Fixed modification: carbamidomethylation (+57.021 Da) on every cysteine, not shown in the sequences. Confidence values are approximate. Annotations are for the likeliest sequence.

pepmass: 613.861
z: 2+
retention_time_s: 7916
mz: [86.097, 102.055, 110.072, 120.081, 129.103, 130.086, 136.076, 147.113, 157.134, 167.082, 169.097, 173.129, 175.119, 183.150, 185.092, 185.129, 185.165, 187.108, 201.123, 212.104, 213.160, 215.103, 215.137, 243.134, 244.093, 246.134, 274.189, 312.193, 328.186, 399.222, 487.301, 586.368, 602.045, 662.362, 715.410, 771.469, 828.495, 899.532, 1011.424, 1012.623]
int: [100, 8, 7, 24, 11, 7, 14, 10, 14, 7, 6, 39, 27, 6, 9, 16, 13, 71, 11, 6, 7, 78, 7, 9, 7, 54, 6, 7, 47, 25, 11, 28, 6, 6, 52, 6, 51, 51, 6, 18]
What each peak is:
immonium L/I	86.097
immonium E	102.055
LA-CO internal	157.134
y1	175.119
LA internal	185.129
VL-CO internal	185.165
a2	187.108
VL internal	213.160
b2	215.103
IE internal	243.134
y2	274.189
b3	328.186
b4	399.222
y4	487.301
y5	586.368
y6	715.410
y7	828.495
y8	899.532
y9	1012.623
Interpretation: DVLAIEVNVVR
How sure: near certain, 99%
PTMs: none; Share of listed intensity explained: 71%; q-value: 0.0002; Residues the ladder does not order: D1-V2, N8-V9

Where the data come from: Species listed for the study: Caenorhabditis elegans and Homo sapiens. Digestion of the proteins employed trypsin. Measured on Q Exactive HF (HCD).